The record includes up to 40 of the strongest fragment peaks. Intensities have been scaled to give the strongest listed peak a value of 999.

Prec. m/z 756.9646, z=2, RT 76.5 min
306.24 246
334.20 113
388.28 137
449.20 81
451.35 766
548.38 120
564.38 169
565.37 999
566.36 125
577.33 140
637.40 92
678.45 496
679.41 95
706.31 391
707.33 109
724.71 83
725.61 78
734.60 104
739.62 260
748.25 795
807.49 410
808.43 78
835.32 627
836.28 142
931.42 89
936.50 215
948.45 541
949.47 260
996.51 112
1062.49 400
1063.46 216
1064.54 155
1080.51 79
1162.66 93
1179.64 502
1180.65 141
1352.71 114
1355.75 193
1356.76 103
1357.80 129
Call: [TMTpro]-SSVNSAVLK[TMTpro] (60%)
Observed mass: 1511.915 Da
Interpreted peaks:
- y1, 451.35
- y2, 564.38
- y4, 734.60
- b8, 1062.49
- b7-H2O, 931.42
- parent-H2O(2+), 748.25
- b8 13C, 1063.46

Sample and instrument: Taxonomy: Homo sapiens. Sample conditions: strain: HEK293; material: streptavidin pulldown of cell lysate; extract: biotinylated proteins (BASU proximity labelling, streptavidin enrichment); mixed conditions: ZIKV sfRNA-BoxB or control RNA motif, Zika virus or mock infection. Protease: trypsin. Tandem mass spectra were obtained on Q Exactive HF by means of CID fragmentation. Low-resolution MS/MS; allow 0.5 m/z on fragment masses.